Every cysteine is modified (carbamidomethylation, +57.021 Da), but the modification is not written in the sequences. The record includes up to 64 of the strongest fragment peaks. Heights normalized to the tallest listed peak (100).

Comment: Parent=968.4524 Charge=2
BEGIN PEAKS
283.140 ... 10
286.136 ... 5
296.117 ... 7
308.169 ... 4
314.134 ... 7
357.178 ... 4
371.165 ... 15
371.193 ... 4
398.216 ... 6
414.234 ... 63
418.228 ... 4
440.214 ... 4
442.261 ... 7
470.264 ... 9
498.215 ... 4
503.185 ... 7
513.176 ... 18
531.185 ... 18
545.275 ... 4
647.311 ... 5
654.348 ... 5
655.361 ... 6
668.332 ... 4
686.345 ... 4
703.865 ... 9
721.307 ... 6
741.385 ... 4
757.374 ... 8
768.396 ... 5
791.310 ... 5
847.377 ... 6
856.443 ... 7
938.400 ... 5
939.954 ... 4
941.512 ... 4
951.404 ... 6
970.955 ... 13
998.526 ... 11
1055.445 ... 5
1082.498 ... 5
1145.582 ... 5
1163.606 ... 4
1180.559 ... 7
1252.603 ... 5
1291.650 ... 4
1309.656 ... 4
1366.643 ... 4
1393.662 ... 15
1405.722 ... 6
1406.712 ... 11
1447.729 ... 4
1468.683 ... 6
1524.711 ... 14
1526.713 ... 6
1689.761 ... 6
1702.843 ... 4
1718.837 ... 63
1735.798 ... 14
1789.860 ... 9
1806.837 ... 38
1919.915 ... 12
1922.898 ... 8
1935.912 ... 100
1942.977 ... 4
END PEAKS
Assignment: GCPSEPYFGSLSALVSQH, probability 99%
Molecular formula: C85H126N22O28S | Calculated mass: 1934.8833 Da | Precursor error: +3.6 ppm | Share of listed intensity explained: 25% | Bond coverage: 9 of 17 | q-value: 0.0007 | Source protein: Tensin-2 (TNS2, Q63HR2) | Taxon: Homo sapiens | Termini: one end was not made by the enzyme | Residues whose order the peaks leave open: P3-E5, P6-Y7, S10-L11, A13-V15, S16-H18
Interpreted peaks: int. PSE at 314.134; y3 at 371.165; b5-18 at 513.176; b5 at 531.185; y6 at 654.348; y7 at 741.385; b7 at 791.310; y17(2+) at 939.954; y9 at 941.512; y10 at 998.526; y11 at 1145.582; y12-17 at 1291.650; y13 at 1405.722; y16 at 1718.837

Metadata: Species of origin: Homo sapiens. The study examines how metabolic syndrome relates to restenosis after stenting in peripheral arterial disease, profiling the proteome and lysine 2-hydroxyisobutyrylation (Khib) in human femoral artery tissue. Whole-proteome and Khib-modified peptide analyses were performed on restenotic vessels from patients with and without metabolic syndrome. Proteins were proteolysed with trypsin. The data come from timsTOF Pro. The peak lists were processed by MaxQuant, which moves fragments of known charge to their 1+ m/z.